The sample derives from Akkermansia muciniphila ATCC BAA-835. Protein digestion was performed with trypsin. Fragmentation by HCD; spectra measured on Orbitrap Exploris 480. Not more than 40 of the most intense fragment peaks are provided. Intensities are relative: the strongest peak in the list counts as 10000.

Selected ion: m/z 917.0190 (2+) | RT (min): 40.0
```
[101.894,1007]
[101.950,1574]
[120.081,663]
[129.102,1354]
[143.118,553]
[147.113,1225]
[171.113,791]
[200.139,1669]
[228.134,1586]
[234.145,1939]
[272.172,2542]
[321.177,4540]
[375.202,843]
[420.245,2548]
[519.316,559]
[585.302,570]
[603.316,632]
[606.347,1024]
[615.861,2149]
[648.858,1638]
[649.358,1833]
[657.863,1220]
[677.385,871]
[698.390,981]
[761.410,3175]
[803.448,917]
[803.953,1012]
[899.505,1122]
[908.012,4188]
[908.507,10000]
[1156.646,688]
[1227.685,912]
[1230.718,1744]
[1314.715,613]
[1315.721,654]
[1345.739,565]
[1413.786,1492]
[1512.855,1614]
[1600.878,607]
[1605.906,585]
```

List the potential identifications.
QVFLDGLRQVASVVSSK (prob. 99%)

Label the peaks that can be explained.
147.113 y1, 234.145 y2, 321.177 y3, 420.245 y4, 519.316 y5, 606.347 y6, 677.385 y7, 1230.718 y12, 615.861 y12²⁺, 1345.739 y13, 1605.906 y15, 803.448 y15²⁺, 228.134 b2, 375.202 b3, 603.316 b5, 1156.646 b10, 1227.685 b11, 1314.715 b12, 657.863 b12²⁺, 1413.786 b13, 1512.855 b14, 129.102 y1-H2O, 585.302 b5-H2O, 648.858 b12-H2O²⁺, 698.390 b13-H2O²⁺, 200.139 a2, 908.012 precursor-H2O²⁺, 908.507 precursor-NH3²⁺, 143.118 int. GL-CO, 171.113 int. GL, 120.081 immonium F, 649.358 b12-H2O²⁺ isotope, 803.953 y15²⁺ isotope, 1315.721 b12 isotope

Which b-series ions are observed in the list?
b2, b3, b5, b10, b11, b12, b13 and b14.

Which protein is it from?
Beta sliding clamp (Amuc_0816, B2UQB4), residues 8 to 24.

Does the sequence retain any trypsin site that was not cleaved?
No cut occurred after R8, so the count is 1.